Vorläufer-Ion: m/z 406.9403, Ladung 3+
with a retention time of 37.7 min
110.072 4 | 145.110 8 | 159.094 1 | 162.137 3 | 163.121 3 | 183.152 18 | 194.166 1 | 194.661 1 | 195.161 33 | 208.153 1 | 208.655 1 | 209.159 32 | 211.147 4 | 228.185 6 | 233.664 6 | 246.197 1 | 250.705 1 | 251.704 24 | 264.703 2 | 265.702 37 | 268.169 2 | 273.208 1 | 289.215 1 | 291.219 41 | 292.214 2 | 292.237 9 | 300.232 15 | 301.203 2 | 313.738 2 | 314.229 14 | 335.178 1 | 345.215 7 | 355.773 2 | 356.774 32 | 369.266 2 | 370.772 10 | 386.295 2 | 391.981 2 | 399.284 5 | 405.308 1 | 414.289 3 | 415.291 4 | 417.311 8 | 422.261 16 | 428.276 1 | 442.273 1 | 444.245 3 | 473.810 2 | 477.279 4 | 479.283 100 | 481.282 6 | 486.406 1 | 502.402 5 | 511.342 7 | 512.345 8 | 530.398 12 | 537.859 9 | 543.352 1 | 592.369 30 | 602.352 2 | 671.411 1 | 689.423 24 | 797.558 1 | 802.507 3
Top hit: (itraq4)-K(itraq4)LPIGMK(itraq4) 99%
Modifications: an iTRAQ 4-plex tag on the N-terminus, an iTRAQ 4-plex tag on K1 and an iTRAQ 4-plex tag on K7
Formula: C48[13C]9H103N12[15N]3O11S
Calculated monoisotopic mass: 1217.7895 Da
Mass error: +7.8 ppm
Bonds covered: 6 of 6
Taxon: Homo sapiens
Precursor neutral mass: 1217.799 Da
Fragment annotation: y1 (291.219), y2 (422.261), y3 (479.283), y4 (592.369), y5 (689.423), y5++ (345.215), y6 (802.507), y6+++ (268.169), b1 (417.311), b1++ (209.159), b2 (530.398), b2++ (265.702), b3++ (314.229), b4++ (370.772), b5 (797.558), b5++ (399.284), y1-H2O (273.208), a2 (502.402), internal LP-CO (183.152), internal LP (211.147), tag ion (145.110)

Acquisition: The sample was sourced from Homo sapiens. Conditions of this sample: strain: HCT116; material: cells; health: colorectal cancer; itraq mix: metastatic clone (116, 117) vs non-metastatic parent clone (114, 115). enzyme=trypsin. Data acquired on LTQ Orbitrap Velos.